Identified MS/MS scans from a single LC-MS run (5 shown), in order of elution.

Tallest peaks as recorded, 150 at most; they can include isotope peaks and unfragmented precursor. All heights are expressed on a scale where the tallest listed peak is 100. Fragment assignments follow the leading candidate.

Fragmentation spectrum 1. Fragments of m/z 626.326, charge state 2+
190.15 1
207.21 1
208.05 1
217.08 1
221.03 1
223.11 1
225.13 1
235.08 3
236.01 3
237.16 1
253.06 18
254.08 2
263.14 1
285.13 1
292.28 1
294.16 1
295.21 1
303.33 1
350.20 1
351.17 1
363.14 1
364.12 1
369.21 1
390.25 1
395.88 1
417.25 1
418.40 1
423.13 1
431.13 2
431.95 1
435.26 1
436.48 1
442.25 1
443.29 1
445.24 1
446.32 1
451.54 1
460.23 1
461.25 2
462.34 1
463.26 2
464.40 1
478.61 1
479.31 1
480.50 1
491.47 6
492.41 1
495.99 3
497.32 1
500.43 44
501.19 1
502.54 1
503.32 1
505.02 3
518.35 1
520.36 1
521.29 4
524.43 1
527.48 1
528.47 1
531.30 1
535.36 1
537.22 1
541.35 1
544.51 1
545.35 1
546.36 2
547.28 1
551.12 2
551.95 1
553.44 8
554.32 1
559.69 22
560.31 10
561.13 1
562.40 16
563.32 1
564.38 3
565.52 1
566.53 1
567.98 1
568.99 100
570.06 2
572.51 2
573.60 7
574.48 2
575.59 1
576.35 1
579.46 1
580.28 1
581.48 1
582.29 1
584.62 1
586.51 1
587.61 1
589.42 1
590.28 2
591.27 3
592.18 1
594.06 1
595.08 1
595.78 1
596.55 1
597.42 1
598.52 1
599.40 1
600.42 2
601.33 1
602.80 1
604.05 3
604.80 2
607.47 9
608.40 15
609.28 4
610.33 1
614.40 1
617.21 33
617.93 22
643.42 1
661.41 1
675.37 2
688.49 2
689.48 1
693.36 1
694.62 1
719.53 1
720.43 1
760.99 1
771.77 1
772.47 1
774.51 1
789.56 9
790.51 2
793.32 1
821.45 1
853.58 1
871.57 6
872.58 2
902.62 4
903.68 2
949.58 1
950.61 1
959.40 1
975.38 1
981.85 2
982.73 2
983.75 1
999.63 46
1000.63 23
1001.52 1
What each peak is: y5 (688.49), y6 (789.56), y7 (902.62), y8 (999.63), y8^2+ (500.43), y9^2+ (568.99), b2 (253.06), b5 (564.38), b9^2+ (553.44), y8-NH3 (982.73), y8-H2O^2+ (491.47), b2-H2O (235.08), precursor-H2O^2+ (617.21), b5 13C (565.52), y6 13C (790.51), y7 13C (903.68), y8-NH3 13C (983.75), y8 13C (1000.63)
Sequence: DHPLTEQQRK
Conf.: secure, 99%

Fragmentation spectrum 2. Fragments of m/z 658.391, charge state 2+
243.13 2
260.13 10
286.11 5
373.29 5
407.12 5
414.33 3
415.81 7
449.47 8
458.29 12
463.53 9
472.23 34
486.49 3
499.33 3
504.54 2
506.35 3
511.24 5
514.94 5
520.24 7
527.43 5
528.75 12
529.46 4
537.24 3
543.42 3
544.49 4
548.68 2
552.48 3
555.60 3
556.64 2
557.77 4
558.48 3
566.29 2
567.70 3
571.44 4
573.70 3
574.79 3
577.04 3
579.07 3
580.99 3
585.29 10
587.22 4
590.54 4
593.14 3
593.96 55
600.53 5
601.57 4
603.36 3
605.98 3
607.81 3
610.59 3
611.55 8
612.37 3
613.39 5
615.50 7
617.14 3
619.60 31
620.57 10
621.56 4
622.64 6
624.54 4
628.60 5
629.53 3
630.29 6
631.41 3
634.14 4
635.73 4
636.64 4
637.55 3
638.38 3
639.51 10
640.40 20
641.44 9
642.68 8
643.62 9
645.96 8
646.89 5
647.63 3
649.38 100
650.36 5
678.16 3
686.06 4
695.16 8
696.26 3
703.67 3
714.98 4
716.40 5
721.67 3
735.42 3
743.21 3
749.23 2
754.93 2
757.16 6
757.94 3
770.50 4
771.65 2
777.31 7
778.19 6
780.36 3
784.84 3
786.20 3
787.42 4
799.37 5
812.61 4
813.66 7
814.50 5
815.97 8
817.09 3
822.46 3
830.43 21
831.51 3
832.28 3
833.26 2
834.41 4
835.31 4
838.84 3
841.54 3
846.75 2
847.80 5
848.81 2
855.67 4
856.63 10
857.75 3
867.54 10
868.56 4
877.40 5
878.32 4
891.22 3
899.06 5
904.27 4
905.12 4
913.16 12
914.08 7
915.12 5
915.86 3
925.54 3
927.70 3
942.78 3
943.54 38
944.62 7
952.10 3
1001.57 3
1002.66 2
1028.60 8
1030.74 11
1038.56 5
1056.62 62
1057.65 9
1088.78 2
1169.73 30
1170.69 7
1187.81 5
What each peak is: y2 (260.13), y3 (373.29), y4 (486.49), y5 (600.53), y7 (770.50), y8 (867.54), y9 (1030.74), y10^2+ (593.96), b2 (286.11), b5 (603.36), b6 (716.40), b7 (830.43), b8 (943.54), b8^2+ (472.23), b9 (1056.62), b9^2+ (528.75), b10 (1169.73), b5-H2O (585.29), b8-H2O (925.54), b9-H2O (1038.56), a9 (1028.60), precursor-H2O^2+ (649.38), b7 13C (831.51), y8 13C (868.56), b8 13C (944.62), b9 13C (1057.65), b10 13C (1170.69)
Sequence: ERYPGLNIILK
Conf.: secure, 99%

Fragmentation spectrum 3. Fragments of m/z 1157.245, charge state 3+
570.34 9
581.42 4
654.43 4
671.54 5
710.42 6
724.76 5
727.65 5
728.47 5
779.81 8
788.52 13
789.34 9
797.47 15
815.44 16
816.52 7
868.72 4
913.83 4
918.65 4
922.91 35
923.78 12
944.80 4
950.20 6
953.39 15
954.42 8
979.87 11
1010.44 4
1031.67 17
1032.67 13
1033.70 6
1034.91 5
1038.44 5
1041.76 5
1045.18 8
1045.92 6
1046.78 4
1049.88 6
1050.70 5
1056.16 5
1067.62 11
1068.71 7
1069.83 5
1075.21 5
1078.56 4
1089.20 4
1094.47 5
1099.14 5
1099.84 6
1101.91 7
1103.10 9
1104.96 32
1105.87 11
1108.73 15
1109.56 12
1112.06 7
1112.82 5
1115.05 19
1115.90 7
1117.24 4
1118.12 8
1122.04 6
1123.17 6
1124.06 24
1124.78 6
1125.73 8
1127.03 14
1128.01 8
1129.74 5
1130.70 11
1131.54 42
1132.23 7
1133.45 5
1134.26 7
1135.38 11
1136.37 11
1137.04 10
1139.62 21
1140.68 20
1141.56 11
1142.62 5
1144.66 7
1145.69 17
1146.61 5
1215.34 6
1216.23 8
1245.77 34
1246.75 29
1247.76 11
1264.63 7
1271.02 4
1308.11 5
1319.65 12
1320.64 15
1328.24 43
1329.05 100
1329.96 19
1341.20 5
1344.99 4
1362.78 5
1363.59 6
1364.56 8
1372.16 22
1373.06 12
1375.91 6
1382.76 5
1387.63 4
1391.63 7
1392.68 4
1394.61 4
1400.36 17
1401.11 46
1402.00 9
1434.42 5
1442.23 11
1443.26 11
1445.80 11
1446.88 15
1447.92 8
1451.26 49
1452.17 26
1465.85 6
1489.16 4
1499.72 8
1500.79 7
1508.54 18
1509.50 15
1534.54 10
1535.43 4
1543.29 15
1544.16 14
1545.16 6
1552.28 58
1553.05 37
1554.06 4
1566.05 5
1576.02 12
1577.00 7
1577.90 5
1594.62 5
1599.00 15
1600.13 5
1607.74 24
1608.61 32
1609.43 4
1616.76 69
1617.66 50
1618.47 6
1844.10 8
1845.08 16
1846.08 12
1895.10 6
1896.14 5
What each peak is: y5 (654.43), y13 (1576.02), y13^2+ (788.52), y16^2+ (953.39), y18^2+ (1045.18), y21^2+ (1215.34), y23^2+ (1328.24), y24^2+ (1372.16), y26^2+ (1451.26), y27^2+ (1508.54), y28^2+ (1552.28), y29^2+ (1616.76), b5 (570.34), b8 (815.44), b21^2+ (1104.96), b30^3+ (1108.73), y9-NH3 (1130.70), b13-NH3 (1364.56), b8 13C (816.52), y13 13C (1577.00)
Sequence: THESDTGSPEVQIAILTDSINNLNEHLRTHK
Conf.: secure, 99%

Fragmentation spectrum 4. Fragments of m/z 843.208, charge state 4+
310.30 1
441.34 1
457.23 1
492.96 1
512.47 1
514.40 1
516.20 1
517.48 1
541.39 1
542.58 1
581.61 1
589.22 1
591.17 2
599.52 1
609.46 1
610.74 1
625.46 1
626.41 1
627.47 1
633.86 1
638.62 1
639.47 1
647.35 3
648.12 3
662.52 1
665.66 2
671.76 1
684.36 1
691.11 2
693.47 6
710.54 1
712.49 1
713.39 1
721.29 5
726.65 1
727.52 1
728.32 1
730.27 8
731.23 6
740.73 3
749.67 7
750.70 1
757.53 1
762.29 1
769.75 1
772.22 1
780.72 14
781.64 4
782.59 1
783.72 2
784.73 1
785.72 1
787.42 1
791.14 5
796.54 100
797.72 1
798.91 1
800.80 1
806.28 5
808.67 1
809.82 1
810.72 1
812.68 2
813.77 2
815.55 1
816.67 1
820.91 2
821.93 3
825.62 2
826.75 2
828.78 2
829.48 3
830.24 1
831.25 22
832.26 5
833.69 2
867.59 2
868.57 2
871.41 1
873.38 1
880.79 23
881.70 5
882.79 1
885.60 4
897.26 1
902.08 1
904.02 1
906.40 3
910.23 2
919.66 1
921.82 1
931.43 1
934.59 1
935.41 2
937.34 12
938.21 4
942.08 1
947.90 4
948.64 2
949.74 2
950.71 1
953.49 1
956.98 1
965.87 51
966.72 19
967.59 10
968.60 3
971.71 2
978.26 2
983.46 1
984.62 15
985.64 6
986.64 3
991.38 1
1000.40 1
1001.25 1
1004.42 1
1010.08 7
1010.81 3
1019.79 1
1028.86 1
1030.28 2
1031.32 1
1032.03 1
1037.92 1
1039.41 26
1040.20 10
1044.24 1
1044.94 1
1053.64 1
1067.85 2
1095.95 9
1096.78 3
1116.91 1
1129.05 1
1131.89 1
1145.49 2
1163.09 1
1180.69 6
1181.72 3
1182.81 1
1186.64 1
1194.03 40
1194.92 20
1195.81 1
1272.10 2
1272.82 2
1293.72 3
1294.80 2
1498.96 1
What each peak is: y13^2+ (730.27), y14^2+ (780.72), y15^2+ (831.25), y16^2+ (880.79), y17^2+ (937.34), y18^2+ (965.87), y19^2+ (1039.41), y20^2+ (1095.95), y22^2+ (1194.03), y22^3+ (796.54), b10 (885.60), b11 (984.62), b13 (1180.69), b14 (1293.72), b16^2+ (749.67), b11 13C (985.64), b13 13C (1181.72), b14 13C (1294.80)
Sequence: GIAQAANTTGVPVIFGIVTTENIEQAIERAGTK
Conf.: secure, 99%

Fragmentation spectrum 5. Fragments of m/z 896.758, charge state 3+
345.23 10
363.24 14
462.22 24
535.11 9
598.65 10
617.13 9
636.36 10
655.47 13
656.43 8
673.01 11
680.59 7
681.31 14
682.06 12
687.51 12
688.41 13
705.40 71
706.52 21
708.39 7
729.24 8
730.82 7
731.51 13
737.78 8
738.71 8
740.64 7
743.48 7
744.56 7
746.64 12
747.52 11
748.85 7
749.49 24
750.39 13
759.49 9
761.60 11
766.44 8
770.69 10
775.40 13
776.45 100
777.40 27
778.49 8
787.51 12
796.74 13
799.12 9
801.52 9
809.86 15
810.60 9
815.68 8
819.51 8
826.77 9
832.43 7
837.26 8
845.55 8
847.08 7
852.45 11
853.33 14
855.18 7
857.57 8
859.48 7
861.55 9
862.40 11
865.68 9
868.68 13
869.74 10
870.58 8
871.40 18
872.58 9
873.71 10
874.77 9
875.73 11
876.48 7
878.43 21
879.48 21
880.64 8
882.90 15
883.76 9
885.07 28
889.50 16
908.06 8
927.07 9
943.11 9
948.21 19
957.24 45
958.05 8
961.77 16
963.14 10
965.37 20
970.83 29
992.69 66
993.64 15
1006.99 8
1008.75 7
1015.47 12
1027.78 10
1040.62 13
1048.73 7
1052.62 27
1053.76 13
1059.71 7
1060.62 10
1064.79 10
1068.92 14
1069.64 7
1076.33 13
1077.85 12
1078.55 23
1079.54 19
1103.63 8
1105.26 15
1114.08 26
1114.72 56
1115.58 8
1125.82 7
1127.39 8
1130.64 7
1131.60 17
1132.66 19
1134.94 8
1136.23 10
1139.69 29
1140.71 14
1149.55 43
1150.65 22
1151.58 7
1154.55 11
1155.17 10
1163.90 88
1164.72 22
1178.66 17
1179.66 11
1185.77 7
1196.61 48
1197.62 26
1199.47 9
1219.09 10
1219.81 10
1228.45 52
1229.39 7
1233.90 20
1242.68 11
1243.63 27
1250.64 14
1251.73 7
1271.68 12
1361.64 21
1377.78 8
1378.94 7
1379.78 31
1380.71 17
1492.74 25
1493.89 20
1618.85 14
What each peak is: y3 (363.24), y4 (462.22), y6 (705.40), y7 (776.45), y8 (889.50), y9 (1052.62), y10 (1139.69), y11 (1196.61), y12^2+ (655.47), y14^2+ (770.69), y18^2+ (970.83), y20^2+ (1077.85), y23^2+ (1242.68), b6 (636.36), b9 (965.37), b10 (1078.55), b11 (1149.55), b12 (1250.64), b13 (1379.78), b14 (1492.74), b15^2+ (775.40), b18^2+ (957.24), b19^2+ (992.69), b21^2+ (1114.08), b22^2+ (1163.90), b23^2+ (1228.45), b24^2+ (1271.68), y3-H2O (345.23), y6-NH3 (688.41), y11-H2O (1178.66), b8-H2O (832.43), b11-H2O (1131.60), b13-H2O (1361.64), y6 13C (706.52), y7 13C (777.40), y9 13C (1053.76), b10 13C (1079.54), y10 13C (1140.71), b11 13C (1150.65), y11 13C (1197.62), b12 13C (1251.73), b13 13C (1380.71), b14 13C (1493.89)
Sequence: GM[Oxidation]SQDTITDLATEIGSYLANEVESK
Conf.: secure, 99%

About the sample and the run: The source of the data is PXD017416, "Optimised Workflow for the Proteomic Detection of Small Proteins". Sample from Bacillus subtilis subsp. subtilis str. 168. Recorded for this sample: strain: 168 trp+; material: cells (intracellular proteins); extract: Lys-C digest; method: LTQ Orbitrap Elite, CID. The spectra were recorded with CID fragmentation. Fragment tolerance: 0.5 m/z.